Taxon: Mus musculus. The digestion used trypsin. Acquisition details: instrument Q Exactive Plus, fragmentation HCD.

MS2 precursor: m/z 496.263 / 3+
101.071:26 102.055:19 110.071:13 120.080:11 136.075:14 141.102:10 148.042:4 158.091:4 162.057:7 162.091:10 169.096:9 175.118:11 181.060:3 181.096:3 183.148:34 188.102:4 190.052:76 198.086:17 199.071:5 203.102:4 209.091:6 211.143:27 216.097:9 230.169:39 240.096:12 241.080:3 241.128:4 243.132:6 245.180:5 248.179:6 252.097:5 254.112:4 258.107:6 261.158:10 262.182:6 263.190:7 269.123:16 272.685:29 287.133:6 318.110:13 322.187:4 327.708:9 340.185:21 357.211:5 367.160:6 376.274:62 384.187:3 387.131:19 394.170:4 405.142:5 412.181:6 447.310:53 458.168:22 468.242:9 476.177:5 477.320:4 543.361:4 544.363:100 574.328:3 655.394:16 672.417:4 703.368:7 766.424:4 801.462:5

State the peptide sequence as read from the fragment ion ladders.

The precursor sits at m/z 496.263 with charge 3+, so the neutral mass is 1485.767 Da.

y series from the C-terminal end, starting value H2O + H+ (19.018):
y1 376.274: +357.256 = K(+229.16)
y2 447.310: +71.036 = A
y3 544.363: +97.053 = P
y4 672.417: +128.054 = Q
y5 801.462: +129.045 = E
Gap from the last y ion to MH+: 685.31 = a gap, not read here

Starting from a proton (1.007), the b series reads from the N-terminus:
b1 190.052: +189.045 = M(+15.99) with the terminal +42.01
b2 318.110: +128.058 = Q
b3 405.142: +87.032 = S
b4 476.177: +71.035 = A

From b 476.177, y 801.462 and the neutral mass: 210.14 = a gap that fits L/I + P (order open)

Reading, N- to C-terminus: [Acetyl]-M[Oxidation]QSA<210.14>EQPAK[TMT6plex] (unresolved stretches are given as masses).

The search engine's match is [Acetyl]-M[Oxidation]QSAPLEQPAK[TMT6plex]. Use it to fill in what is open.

210.14 = PL (calculated 210.137)
The peptide's calculated mass is 1485.770 Da.

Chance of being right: 0.99
Fragment ions:
544.363: y3
190.052: b1
376.274: y1
447.310: y2
230.169: tag ion
183.148: internal PL-28
272.685: y3^2
211.143: internal PL
101.071: imm Q
458.168: b4-18
340.185: internal PLE
387.131: b3-18
102.055: imm E
198.086: internal QS-18
269.123: internal QSA-18
655.394: y4-17
318.110: b2
240.096: internal EQ-18
141.102: internal AP-28
468.242: internal PLEQ
169.096: internal AP
216.097: internal QS
162.057: a1
412.181: b4-64
258.107: internal EQ
287.133: internal QSA
243.132: internal LE
476.177: b4
405.142: b3
801.462: y5
188.102: internal QS-28
254.112: b2-64
672.417: y4
384.187: internal QSAP